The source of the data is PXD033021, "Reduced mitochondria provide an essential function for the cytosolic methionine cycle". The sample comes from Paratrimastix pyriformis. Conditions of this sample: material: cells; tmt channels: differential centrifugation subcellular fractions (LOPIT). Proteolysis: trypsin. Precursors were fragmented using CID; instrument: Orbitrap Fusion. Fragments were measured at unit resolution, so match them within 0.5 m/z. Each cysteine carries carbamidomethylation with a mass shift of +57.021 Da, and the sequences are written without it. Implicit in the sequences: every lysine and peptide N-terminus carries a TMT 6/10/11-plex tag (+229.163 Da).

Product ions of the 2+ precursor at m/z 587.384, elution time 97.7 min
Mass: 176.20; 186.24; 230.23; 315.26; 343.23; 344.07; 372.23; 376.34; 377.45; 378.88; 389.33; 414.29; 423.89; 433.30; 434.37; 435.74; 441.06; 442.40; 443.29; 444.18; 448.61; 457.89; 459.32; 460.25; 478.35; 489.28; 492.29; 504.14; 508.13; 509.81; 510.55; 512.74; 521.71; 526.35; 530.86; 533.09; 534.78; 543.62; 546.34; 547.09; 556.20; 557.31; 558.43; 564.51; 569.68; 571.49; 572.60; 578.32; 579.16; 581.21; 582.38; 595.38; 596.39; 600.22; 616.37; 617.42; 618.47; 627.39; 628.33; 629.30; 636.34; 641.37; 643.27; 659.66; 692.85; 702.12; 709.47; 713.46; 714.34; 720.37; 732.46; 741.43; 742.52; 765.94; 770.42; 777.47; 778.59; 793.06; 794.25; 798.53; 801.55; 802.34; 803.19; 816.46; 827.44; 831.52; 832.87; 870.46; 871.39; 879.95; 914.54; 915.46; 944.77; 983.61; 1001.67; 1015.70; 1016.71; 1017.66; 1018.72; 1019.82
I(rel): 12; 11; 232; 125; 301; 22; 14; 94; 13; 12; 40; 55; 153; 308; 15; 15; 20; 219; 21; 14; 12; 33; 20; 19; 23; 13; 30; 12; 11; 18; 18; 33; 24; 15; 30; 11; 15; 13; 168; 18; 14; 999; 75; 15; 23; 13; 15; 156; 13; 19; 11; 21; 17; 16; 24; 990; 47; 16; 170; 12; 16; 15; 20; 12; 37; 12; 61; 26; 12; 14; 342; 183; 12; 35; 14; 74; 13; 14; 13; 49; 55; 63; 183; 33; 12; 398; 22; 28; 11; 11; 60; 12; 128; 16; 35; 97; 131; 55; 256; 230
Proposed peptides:
#1 LVDALGK (99%)
Modifications: only the fixed ones
Elemental formula: C48[13C]8H98N10[15N]2O14
Calculated mass: 1172.7535 Da
Intensity explained: 62%
Backbone bonds with an ion: 6 of 6
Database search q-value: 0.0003
Order not shown by the fragments: none
Peak labels:
* 315.26 = a1
* 343.23 = b1
* 376.34 = y1
* 377.45 = y1 isotope
* 414.29 = a2
* 433.30 = y2
* 434.37 = y2 isotope
* 442.40 = b2
* 443.29 = b2 isotope
* 546.34 = y3
* 557.31 = b3
* 558.43 = b3 isotope
* 578.32 = precursor-18^2
* 617.42 = y4
* 618.47 = y4 isotope
* 628.33 = b4
* 629.30 = b4 isotope
* 713.46 = a5
* 732.46 = y5
* 741.43 = b5
* 742.52 = b5 isotope
* 798.53 = b6
* 831.52 = y6